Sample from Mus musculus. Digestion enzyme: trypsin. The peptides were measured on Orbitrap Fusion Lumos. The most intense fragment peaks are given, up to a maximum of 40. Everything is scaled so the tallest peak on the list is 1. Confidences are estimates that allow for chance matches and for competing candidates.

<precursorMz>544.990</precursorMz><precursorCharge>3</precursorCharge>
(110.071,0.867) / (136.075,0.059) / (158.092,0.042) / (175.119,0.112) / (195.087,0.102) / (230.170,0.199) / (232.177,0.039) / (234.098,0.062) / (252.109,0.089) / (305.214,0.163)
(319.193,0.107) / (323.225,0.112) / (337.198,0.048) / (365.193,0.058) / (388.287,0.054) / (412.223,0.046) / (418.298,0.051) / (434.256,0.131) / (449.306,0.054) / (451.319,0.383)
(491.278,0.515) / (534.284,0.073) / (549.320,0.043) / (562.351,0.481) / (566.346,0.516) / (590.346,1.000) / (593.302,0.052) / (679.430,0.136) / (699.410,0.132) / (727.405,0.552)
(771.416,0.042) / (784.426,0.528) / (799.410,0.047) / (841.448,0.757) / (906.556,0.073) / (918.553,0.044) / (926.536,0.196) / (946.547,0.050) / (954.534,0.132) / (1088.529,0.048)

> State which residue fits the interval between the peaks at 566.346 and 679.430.
They sit 113.084 apart, and that matches leucine or isoleucine (L/I) (residue mass 113.084).

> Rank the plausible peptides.
[TMTpro]-EGVHGGLIN[Deamidated]K[TMTpro]
Est. probability: 99%

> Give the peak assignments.
y1 at 451.319 | y2 at 566.346 | y3 at 679.430 | y6 at 906.556 | b1 at 434.256 | b2 at 491.278 | b3 at 590.346 | b4 at 727.405 | b5 at 784.426 | b6 at 841.448 | b7 at 954.534 | y2-17 at 549.320 | b6-18^2 at 412.223 | a3 at 562.351 | a4 at 699.410 | a7 at 926.536 | int HG at 195.087 | int HGG at 252.109 | int HGGL at 365.193 | immonium H at 110.071 | whole tag at 305.214

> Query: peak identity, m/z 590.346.
It is b3 at m/z 590.346: the first 3 residues (EGV), charge 1+.

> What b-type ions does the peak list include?
b1, b2, b3, b4, b5, b6 and b7.

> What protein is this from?
Profilin-1 (Pfn1, P62962), residues 117 to 126.

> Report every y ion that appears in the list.
y1, y2, y3 and y6.